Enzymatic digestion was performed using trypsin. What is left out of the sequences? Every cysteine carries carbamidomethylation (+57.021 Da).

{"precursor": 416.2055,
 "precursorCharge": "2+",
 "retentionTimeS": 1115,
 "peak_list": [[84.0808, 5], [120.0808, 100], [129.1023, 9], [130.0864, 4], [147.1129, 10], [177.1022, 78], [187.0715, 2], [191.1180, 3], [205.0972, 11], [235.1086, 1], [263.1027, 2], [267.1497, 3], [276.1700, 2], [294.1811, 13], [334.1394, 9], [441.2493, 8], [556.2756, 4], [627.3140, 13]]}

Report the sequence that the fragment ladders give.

From precursor m/z 416.2055 and charge 2+, the neutral mass comes to 830.396 Da.

y ladder from the C-terminus, baseline water + proton = 19.018:
y1 147.1129: +128.0951 = K
y2 294.1811: +147.0682 = F
y3 441.2493: +147.0682 = F
y4 556.2756: +115.0263 = D
y5 627.3140: +71.0384 = A
From the end of the y ladder to the whole peptide (MH+): 204.09 = a gap consistent with F + G

What the steps support is [204.09 Da]ADFFK; they leave the rest open.

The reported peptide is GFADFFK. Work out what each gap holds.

GF weighs 204.090, for the gap of 204.09.
Total: 830.396 Da calculated, 830.396 Da from the precursor.

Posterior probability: 99%
Peak annotations:
| m/z | ion |
|---|---|
| 84.08 | imm K-NH3 |
| 120.08 | imm F |
| 129.10 | y1-H2O |
| 130.09 | y1-NH3 |
| 147.11 | y1 |
| 177.10 | a2 |
| 187.07 | AD internal |
| 205.10 | b2 |
| 235.11 | DF-CO internal |
| 263.10 | DF internal |
| 276.17 | y2-H2O |
| 294.18 | y2 |
| 334.14 | FAD internal |
| 441.25 | y3 |
| 556.28 | y4 |
| 627.31 | y5 |